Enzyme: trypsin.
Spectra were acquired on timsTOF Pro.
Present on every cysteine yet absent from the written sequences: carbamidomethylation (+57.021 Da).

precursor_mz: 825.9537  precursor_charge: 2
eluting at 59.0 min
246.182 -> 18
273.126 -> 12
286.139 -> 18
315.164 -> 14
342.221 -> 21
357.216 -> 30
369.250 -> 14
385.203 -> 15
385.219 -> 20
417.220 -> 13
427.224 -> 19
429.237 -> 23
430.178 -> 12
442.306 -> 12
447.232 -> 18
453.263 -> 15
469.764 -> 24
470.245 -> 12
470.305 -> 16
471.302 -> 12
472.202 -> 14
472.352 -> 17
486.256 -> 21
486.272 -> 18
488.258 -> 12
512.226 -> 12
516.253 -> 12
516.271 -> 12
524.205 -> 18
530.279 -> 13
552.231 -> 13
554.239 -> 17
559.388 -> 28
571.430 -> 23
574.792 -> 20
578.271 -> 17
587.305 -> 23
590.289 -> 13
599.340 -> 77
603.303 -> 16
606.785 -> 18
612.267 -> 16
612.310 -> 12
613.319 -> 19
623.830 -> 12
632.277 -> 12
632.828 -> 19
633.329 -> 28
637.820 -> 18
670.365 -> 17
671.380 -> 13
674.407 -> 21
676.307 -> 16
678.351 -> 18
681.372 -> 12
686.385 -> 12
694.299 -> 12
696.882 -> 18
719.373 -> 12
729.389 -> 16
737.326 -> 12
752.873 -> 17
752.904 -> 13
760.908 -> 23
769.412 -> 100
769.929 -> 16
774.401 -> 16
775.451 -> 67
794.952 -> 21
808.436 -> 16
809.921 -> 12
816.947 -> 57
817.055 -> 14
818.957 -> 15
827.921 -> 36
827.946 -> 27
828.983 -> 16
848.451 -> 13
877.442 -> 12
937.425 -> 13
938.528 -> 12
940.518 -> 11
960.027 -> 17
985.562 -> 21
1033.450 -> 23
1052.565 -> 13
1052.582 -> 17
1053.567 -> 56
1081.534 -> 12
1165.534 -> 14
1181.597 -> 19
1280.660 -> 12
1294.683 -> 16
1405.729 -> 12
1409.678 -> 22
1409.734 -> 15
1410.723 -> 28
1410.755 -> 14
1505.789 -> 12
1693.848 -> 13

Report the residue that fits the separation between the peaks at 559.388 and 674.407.
Gap: 115.019 | Match: aspartate (D) | Residue mass: 115.027

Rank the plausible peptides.
- LKDLENYTDSLLVK (0.99)

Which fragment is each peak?
246.18 = y2, 357.22 = b3, 429.24 = internal DSLL, 442.31 = a4, 453.26 = b4-17, 469.76 = y8(2+), 470.31 = b4, 472.35 = y4, 486.26 = internal KDLE, 559.39 = y5, 590.29 = b10(2+), 599.34 = b5, 637.82 = b11-18(2+), 674.41 = y6, 752.90 = b13(2+), 760.91 = y13-17(2+), 769.41 = y13(2+), 775.45 = y7, 816.95 = precursor-18(2+), 938.53 = y8, 1052.57 = y9, 1181.60 = y10, 1294.68 = y11, 1405.73 = b12, 1409.73 = y12

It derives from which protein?
Rab11 family-interacting protein 1 (XAT740_LOCUS19372, A0A814QNN3, Adineta ricciae), residues 742 to 755; the same sequence is also encoded elsewhere (other genes: 1).

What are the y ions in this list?
y2, y4, y5, y6, y7, y8, y9, y10, y11, y12 and y13.

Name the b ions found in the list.
b3, b4, b5, b10, b12 and b13.